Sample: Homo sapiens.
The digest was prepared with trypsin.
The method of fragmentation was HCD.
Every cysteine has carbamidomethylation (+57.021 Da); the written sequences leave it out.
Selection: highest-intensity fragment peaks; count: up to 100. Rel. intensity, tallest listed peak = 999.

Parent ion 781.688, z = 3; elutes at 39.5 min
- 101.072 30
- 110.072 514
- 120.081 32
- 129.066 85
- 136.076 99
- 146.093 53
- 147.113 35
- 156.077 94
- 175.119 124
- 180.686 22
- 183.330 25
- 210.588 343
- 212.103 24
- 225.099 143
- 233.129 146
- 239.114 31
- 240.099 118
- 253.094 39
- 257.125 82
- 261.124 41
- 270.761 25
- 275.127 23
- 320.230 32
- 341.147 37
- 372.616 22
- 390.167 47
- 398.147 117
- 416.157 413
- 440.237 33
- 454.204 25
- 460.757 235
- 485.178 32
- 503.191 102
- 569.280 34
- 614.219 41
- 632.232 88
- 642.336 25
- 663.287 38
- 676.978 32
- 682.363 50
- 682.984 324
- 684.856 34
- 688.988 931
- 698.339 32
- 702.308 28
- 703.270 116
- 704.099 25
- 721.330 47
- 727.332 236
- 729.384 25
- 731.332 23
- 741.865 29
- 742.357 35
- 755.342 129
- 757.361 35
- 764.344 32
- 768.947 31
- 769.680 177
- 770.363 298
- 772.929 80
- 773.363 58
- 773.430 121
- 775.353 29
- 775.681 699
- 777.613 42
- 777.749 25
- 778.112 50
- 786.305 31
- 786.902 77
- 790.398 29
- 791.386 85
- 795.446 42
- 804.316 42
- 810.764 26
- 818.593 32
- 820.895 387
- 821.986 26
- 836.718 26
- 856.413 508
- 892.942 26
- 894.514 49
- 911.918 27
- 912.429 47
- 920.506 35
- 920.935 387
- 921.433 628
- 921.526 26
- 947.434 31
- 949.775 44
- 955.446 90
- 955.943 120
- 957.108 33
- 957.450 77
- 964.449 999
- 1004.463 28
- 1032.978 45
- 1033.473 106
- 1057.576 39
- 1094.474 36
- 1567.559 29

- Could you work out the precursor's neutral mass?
  2342.042 Da, which is the difference m/z − 1.00728 multiplied by 3.

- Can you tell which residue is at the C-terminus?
  It is arginine (R).

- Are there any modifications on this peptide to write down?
  None to report.

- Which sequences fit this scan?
  YDHSEATGSSSWDIQNSFRR
Match probability: 99%

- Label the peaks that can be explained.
  - y17^2, 964.449
- y18^3, 688.988
- precursor-H2O^3, 775.681
- y16^2 iso1, 921.433
- immonium H, 110.072
- y15^2, 856.413
- b3, 416.157
- y16^2, 920.935
- y14^2, 820.895
- y13^2, 770.363
- y19^3, 727.332
- y7^2, 460.757
- int HS, 225.099
- y1, 175.119
- y17-NH3^2, 955.943
- b3-H2O, 398.147
- b6, 703.270
- y18^2 iso1, 1033.473
- b4, 503.191
- immonium Y, 136.076
- y17-H2O^2, 955.446
- b5, 632.232
- y18^2, 1032.978
- b7, 804.316
- b5-H2O, 614.219
- int DH, 253.094
- y7, 920.506
- immonium F, 120.081
- y11^2, 698.339
- b4-H2O, 485.178
- b7-H2O, 786.305
- immonium Q, 101.072
- y6-NH3, 790.398
- y12^2, 741.865